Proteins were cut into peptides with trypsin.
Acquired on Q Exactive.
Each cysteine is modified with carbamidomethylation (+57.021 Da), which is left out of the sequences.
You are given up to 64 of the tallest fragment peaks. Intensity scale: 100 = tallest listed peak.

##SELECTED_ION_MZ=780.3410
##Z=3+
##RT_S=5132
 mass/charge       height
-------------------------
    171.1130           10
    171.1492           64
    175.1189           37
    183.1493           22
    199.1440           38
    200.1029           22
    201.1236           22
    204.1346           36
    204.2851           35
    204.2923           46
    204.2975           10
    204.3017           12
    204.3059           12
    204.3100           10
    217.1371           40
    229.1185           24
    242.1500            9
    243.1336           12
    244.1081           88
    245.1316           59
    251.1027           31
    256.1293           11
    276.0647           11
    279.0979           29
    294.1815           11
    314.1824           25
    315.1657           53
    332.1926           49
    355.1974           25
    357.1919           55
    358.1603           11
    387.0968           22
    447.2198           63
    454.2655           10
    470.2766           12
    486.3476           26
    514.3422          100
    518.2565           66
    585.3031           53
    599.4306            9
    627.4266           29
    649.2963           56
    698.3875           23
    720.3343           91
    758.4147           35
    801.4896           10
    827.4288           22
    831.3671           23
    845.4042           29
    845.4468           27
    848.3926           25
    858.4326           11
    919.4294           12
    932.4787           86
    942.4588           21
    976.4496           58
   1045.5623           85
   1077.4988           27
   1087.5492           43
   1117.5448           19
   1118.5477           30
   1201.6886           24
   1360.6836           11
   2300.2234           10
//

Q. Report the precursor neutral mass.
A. 2338.001 Da, calculated as (m/z − 1.00728) × 3.

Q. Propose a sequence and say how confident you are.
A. WGILDIEDCCTGAQAMADQGK (prob. 99%)

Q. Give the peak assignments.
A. 204.1346 (y2 +GK) | 332.1926 (y3 +Q) | 447.2198 (y4 +D) | 518.2565 (y5 +A) | 649.2963 (y6 +M) | 720.3343 (y7 +A) | 848.3926 (y8 +Q) | 919.4294 (y9 +A) | 976.4496 (y10 +G) | 1077.4988 (y11 +T) | 244.1081 (b2 +WG) | 357.1919 (b3 +I) | 470.2766 (b4 +L) | 585.3031 (b5 +D) | 698.3875 (b6 +I) | 827.4288 (b7 +E) | 942.4588 (b8 +D) | 314.1824 (y3-18) | 315.1657 (y3-17) | 831.3671 (y8-17) | 358.1603 (internal-DIE)